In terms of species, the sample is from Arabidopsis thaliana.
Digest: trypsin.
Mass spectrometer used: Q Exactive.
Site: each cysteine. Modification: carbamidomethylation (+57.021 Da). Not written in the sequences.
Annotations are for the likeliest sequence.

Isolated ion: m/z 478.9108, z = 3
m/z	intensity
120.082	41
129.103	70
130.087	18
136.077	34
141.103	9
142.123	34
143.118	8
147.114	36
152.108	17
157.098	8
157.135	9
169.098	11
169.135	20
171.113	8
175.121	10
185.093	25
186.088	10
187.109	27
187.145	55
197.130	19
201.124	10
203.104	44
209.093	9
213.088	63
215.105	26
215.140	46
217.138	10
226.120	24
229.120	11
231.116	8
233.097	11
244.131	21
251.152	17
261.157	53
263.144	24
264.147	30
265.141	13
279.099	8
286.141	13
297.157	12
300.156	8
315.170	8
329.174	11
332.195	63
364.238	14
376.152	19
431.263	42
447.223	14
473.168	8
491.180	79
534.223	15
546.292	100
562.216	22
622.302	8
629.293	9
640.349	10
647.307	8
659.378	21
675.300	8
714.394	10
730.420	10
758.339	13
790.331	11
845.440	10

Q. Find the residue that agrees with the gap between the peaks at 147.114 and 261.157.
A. A residue mass of 114.043, that of asparagine (N), matches the observed gap of 114.043.

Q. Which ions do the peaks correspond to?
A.
129.103 → y1-H2O
130.087 → y1-NH3
136.077 → immonium Y
147.114 → y1
187.145 → a2
197.130 → b2-H2O
215.140 → b2
244.131 → y2-NH3
261.157 → y2
286.141 → int. DVA
300.156 → int. DAL
315.170 → y3-NH3
332.195 → y3
376.152 → int. PDY
431.263 → y4
491.180 → int. PDYD
546.292 → y5
562.216 → int. PDYDA
659.378 → y6
675.300 → int. PDYDAL
730.420 → y7
758.339 → b7-H2O
845.440 → y8

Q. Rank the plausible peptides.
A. LTPDYDALDVANK
Confidence: confident, 99%
Could also be: none

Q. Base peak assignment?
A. At m/z 546.292: y5, corresponding to the last 5 residues (DVANK), charge 1+.

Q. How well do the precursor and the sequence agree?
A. Calculated m/z 478.9086 implies an error of +4.7 ppm.

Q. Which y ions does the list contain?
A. y1, y2, y3, y4, y5, y6, y7 and y8.

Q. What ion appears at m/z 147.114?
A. m/z: 147.114 | Ion: y1 | Description: the last residue (K), charge 1+